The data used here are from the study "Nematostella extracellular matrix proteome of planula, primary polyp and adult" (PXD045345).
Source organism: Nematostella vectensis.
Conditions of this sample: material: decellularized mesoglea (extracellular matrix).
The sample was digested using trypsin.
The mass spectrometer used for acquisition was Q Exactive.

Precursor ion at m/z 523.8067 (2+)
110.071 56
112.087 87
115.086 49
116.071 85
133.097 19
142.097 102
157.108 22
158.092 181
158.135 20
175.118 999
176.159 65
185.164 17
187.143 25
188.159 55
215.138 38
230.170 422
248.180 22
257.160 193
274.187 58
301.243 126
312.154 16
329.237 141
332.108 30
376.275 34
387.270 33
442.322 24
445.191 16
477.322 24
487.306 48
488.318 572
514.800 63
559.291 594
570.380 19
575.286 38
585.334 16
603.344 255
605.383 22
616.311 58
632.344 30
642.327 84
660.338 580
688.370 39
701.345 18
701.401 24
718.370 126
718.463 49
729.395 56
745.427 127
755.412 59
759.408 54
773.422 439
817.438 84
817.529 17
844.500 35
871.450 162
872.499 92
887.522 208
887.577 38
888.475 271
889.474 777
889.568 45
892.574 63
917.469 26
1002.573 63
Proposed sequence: [TMT6plex]-VDDTIVR
Confidence: near certain
Could also be: -
Mods: a TMT 6/10/11-plex tag on the N-terminus
Chemical formula: C42[13C]4H80N11[15N]O15
Mass error: +1.7 ppm
Bonds covered: 6 of 6
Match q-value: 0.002
Taxon: Nematostella vectensis
Order taken from the database: none
Fragment assignments: {"112.087": "imm. R-NH3", "157.108": "y1-H2O", "158.092": "y1-NH3", "175.118": "y1", "187.143": "int TI-CO", "215.138": "int TI", "230.170": "whole tag", "257.160": "y2-NH3", "274.187": "y2", "301.243": "a1", "329.237": "b1", "332.108": "int DDT", "387.270": "y3", "445.191": "int DDTI", "488.318": "y4", "514.800": "parent-H2O++", "559.291": "b3", "585.334": "y5-H2O", "603.344": "y5", "632.344": "a4", "642.327": "b4-H2O", "660.338": "b4", "701.345": "y6-NH3", "718.370": "y6", "745.427": "a5", "755.412": "b5-H2O", "773.422": "b5"}